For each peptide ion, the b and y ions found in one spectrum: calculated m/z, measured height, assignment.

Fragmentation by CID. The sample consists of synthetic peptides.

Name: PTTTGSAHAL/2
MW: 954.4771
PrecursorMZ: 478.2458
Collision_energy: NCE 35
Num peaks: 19
199.108 25 b2+
203.139 5 y2+
300.155 3 b3+
340.198 5 y3+
377.180 43 b8++
401.203 14 b4+
411.235 14 y4+
412.698 100 b9++
429.719 3 y9++
458.225 3 b5+
498.267 7 y5+
545.257 3 b6+
555.289 36 y6+
616.294 2 b7+
656.336 26 y7+
753.353 13 b8+
757.384 79 y8+
824.390 3 b9+
858.432 19 y9+

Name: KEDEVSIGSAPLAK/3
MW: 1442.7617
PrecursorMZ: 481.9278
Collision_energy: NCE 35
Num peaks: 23
293.682 3 y6++
301.145 2 b5++
322.192 24 y7++
331.234 1 y3+
344.661 14 b6++
378.734 25 y8++
401.203 25 b7++
422.250 11 y9++
428.287 18 y4+
429.714 34 b8++
473.230 10 b9++
499.324 22 y5+
502.214 6 b4+
508.748 6 b10++
586.356 34 y6+
601.283 29 b5+
613.817 1 b12++
643.377 100 y7+
649.335 5 b13++
688.315 55 b6+
756.461 4 y8+
801.399 20 b7+
858.420 2 b8+

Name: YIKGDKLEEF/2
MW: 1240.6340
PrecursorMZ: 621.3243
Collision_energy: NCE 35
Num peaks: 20
277.155 35 b2+
295.129 6 y2+
353.200 1 b6++
405.250 5 b3+
409.742 1 b7++
462.271 3 b4+
474.263 23 b8++
483.251 100 y8++
537.255 3 y4+
538.785 62 b9++
539.793 14 y9++
577.298 20 b5+
665.350 10 y5+
705.393 5 b6+
780.377 6 y6+
818.477 13 b7+
837.399 63 y7+
947.520 36 b8+
965.494 64 y8+
1076.562 8 b9+

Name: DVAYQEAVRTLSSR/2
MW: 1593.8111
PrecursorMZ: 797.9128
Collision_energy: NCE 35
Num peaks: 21
286.140 3 b3+
349.183 2 y3+
445.264 9 y8++
449.203 1 b4+
462.267 3 y4+
509.786 1 y9++
563.315 9 y5+
573.815 2 y10++
655.347 4 y11++
690.865 6 y12++
706.304 1 b6+
719.416 2 y6+
740.399 100 y13++
777.341 4 b7+
876.410 1 b8+
889.521 3 y8+
1032.511 4 b9+
1133.559 1 b10+
1246.643 4 b11+
1333.675 1 b12+
1420.707 5 b13+

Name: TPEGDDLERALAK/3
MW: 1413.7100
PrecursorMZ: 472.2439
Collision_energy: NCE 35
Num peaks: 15
199.108 12 b2+
279.690 2 y5++
328.150 5 b3+
344.211 5 y6++
400.753 26 y7++
458.267 12 y8++
500.199 2 b5+
515.780 2 y9++
542.749 5 b10++
544.291 49 y10++
599.291 19 b11++
608.812 100 y11++
615.226 9 b6+
634.810 9 b12++
657.338 60 y12++

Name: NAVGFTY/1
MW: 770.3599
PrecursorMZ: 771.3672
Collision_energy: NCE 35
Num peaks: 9
283.129 9 y2+
285.156 11 b3+
342.177 9 b4+
430.197 5 y3+
487.219 11 y4+
489.246 59 b5+
586.287 62 y5+
590.293 100 b6+
657.324 6 y6+